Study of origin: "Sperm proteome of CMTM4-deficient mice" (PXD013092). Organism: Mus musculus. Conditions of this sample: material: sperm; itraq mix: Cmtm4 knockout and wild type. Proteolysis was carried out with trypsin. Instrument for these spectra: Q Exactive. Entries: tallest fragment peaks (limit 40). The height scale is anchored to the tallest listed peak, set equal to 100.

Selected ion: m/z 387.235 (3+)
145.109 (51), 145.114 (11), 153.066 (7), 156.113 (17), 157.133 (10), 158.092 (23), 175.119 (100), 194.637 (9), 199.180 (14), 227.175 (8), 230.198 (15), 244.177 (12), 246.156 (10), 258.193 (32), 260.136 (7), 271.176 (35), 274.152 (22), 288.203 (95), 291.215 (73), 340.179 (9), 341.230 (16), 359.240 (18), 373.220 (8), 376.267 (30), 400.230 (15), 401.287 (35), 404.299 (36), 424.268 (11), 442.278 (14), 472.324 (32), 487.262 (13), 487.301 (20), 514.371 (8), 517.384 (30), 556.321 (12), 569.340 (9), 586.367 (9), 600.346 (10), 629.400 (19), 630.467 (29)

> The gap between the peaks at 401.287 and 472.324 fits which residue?
Peak-to-peak difference 71.037; matches alanine (A), residue mass 71.037.

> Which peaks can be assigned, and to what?
- 145.109: intact tag
- 158.092: y1-NH3
- 175.119: y1
- 199.180: int(IL-CO)
- 227.175: int(IL)
- 230.198: a1
- 258.193: b1
- 271.176: y2-NH3
- 288.203: y2
- 341.230: b2-H2O
- 359.240: b2
- 401.287: y3
- 472.324: y4
- 487.301: b3
- 556.321: b4-H2O
- 569.340: y5-NH3
- 586.367: y5

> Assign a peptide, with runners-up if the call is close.
(+144.10)-ITQSNAILR (prob. 99%)

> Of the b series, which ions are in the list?
b1, b2 and b3.